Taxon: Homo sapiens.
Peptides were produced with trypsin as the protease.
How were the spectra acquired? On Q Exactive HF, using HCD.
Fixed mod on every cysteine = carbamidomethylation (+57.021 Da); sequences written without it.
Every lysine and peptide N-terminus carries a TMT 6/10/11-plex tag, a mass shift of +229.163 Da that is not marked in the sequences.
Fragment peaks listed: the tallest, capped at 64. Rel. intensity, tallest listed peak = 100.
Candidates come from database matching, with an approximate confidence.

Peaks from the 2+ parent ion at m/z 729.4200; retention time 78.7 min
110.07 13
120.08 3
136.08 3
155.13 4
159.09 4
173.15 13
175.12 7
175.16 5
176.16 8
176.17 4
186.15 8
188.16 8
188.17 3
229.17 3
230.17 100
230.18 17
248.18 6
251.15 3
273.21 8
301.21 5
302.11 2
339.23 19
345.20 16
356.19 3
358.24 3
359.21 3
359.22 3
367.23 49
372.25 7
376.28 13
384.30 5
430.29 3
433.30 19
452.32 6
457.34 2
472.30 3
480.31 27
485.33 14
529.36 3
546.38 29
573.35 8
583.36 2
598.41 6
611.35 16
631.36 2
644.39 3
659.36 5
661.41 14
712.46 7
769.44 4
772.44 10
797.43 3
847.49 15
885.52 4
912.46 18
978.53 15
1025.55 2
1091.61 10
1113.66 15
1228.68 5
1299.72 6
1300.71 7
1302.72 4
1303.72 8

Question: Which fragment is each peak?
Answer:
ion	m/z
y1+	376.28
y2+	433.30
y3+	546.38
y4+	661.41
y5+	847.49
y6+	978.53
y7+	1091.61
b1+	367.23
b2+	480.31
b3+	611.35
b4+	797.43
b5+	912.46
b6+	1025.55
y3-NH3+	529.36
y4-NH3+	644.39
a1+	339.23
a2+	452.32
a3+	583.36
a4+	769.44
internal WD	302.11
immonium H	110.07
immonium W	159.09
whole tag	230.17

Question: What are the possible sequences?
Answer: HLMWDLGK
Estimated confidence: very high, 99%
Other contenders: none